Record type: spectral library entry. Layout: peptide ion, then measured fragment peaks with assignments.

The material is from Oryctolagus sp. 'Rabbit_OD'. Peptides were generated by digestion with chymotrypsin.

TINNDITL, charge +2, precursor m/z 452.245
(101.072 8)
(102.056 3)
(120.082 29)
(129.104 8)
(132.103 83) <y_1+>
(136.077 3)
(142.124 6)
(166.087 13)
(169.135 6)
(187.146 100) <a_2+>
(197.131 5) <b_2-H2O+>
(201.101 2) <int NN-CO>
(201.125 3)
(212.069 11)
(212.615 5)
(215.141 37) <b_2+>
(228.136 5) <int IN>
(229.095 31) <int NN>
(230.079 7) <int ND>
(233.151 64) <y_2+>
(267.133 4)
(279.632 2)
(310.070 8)
(327.096 15)
(329.186 6) <b_3+>
(330.169 3) <int DIT>
(344.123 51) <int NND>
(412.190 2)
(426.204 3) <b_4-NH3+>
(443.232 6) <b_4+>
(457.208 12) <int INND>
(478.198 2)
(506.194 3)
(523.219 7)
(524.207 6)
(540.247 7) <b_5-H2O+>
(541.228 10) <b_5-NH3+>
(558.256 30) <b_5+>
(671.342 5) <b_6+>
(739.458 2)
Match probability: 99%

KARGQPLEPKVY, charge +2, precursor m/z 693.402
(115.087 4)
(129.103 100)
(133.062 11)
(136.077 14) <Imm-Y>
(183.151 4) <int PL-CO>
(211.146 2) <int PL>
(226.157 100) <int PK>
(227.067 2)
(251.105 4)
(256.168 6)
(275.105 7)
(281.153 2) <y_2+>
(307.216 4)
(319.690 2) <b_6++>
(325.225 18) <int PKV>
(356.246 4) <b_3+>
(362.237 3)
(376.234 3) <b_7++>
(409.248 7) <y_3+>
(430.291 2)
(440.758 3) <b_8++>
(489.283 2) <b_9++>
(506.303 26) <y_4+>
(513.326 2)
(524.302 2) <b_5-NH3+>
(541.325 12) <b_5+>
(553.333 18) <b_10++>
(588.870 9)
(593.861 13) <b_11-H2O++>
(602.867 41) <b_11++>
(676.625 2)
(684.900 3) <parent-NH3++>
(723.461 13)
(751.464 10) <b_7+>
(836.494 3)
(852.512 25) <a_8+>
(863.478 3) <b_8-NH3+>
(880.508 87) <b_8+>
(994.578 3)
(1105.663 4) <b_10+>
Match probability: 99%